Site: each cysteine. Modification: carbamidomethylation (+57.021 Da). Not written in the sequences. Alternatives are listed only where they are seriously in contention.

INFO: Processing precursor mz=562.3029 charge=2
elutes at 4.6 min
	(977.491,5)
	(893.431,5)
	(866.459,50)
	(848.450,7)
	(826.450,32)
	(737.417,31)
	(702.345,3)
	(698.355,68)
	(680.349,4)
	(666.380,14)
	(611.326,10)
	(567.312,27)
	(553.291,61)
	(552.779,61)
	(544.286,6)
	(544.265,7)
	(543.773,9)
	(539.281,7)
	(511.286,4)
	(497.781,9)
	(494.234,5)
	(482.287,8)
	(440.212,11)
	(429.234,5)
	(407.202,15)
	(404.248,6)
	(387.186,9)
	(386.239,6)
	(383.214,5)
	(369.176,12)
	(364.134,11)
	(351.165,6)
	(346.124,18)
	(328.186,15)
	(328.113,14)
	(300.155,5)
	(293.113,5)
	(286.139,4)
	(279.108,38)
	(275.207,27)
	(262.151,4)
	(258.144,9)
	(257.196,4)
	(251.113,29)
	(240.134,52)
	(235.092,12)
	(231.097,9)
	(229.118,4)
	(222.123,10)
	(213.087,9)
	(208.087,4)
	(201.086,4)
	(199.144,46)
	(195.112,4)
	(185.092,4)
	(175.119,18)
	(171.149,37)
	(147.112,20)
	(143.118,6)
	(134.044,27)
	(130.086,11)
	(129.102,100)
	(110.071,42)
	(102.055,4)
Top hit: EKEAVYEKK
Chance of being right: 0.99
PTMs: none | Calculated mass: 1122.5921 Da | Bond coverage: 8 of 8 | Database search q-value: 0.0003 | Protein: Titin (TTN, Q8WZ42) | Residues: 9978-9986 | Taxon: Homo sapiens
Peak labels:
y1 +K: 147.112
y2 +K: 275.207
y3 +E: 404.248
y4 +Y: 567.312
y5 +V: 666.380
y6 +A: 737.417
y7 +E: 866.459
y8++ +K: 497.781
b2 +EK: 258.144
b3 +E: 387.186
b8: 977.491
y1-H2O: 129.102
y1-NH3: 130.086
y2-H2O: 257.196
y3-H2O: 386.239
y7-H2O: 848.450
b2-H2O: 240.134
b3-H2O: 369.176
b4-H2O: 440.212
b5-H2O: 539.281
b6-H2O: 702.345
a1: 102.055
parent-H2O++: 553.291
internal EAV: 300.155

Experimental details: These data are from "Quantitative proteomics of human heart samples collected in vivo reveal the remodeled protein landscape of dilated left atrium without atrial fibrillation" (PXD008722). Sampled organism(s): Homo sapiens. Cleaved with trypsin. Acquired on Q Exactive with HCD.